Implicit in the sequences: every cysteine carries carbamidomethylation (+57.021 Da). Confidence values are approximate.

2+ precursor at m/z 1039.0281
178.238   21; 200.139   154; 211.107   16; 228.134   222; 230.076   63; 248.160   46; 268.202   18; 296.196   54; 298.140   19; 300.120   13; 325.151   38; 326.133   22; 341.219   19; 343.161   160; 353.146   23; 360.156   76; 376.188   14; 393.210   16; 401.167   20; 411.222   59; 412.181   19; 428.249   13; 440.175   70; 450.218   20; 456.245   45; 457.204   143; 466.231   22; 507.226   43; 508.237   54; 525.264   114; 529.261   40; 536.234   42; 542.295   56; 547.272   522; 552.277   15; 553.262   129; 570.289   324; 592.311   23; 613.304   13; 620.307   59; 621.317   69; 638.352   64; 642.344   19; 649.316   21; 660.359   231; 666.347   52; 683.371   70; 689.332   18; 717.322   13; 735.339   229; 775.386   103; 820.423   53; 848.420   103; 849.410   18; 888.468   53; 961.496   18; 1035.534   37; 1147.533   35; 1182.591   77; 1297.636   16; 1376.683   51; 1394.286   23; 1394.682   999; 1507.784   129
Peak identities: y12 = 1394.682, y5 = 547.272, b5 = 570.289, y6 = 660.359, internal PDFFLD = 735.339, b2 = 228.134, b3 = 343.161, a2 = 200.139, b4 = 457.204, b5-NH3 = 553.262, y13 = 1507.784, y7 = 775.386, y10 = 1182.591, internal PDF = 360.156, b4-NH3 = 440.175, b6 = 683.371, internal DN = 230.076, internal PDFFL = 620.307, a5 = 542.295, y8 = 888.468, b6-NH3 = 666.347, y12-H2O = 1376.683, y2 = 248.160, internal LDNL = 456.245, internal PDFF = 507.226, y5-H2O = 529.261, b3-H2O = 325.151, y9 = 1035.534, b3-NH3 = 326.133, y11²⁺ = 649.316, internal PSDT = 401.167, y4 = 450.218, internal NLL = 341.219, y6-H2O = 642.344, y12-NH3²⁺ = 689.332, b2-NH3 = 211.107, y11 = 1297.636, b5-H2O = 552.277, internal FLD = 376.188, internal PSD = 300.120
Matches:
- NLDNLLPDFFLDLPSDTK (99%)
Modified residues: none; Chemical formula: C95H145N21O31; Calculated mass: 2076.0415 Da; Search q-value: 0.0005; Protein match: Hydroxysteroid dehydrogenase-like protein 2 (LOC113494723, A0A7E5VL99); Position in protein: 268-285; Species: Trichoplusia ni; Precursor neutral mass: 2076.042 Da; Order not shown by the fragments: N1-L2, S15-D16, T17-K18

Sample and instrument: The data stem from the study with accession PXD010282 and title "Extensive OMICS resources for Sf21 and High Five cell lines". Species listed for the study: Spodoptera frugiperda and Trichoplusia ni. Experimental condition: strain: High Five; material: cells; extract: tryptic peptides, high pH reversed-phase prefractionated; method: MaxQuant Andromeda peak list, HCD FTMS. The digestion used trypsin. Where isotope peaks gave a fragment's charge, it was converted to its singly charged m/z.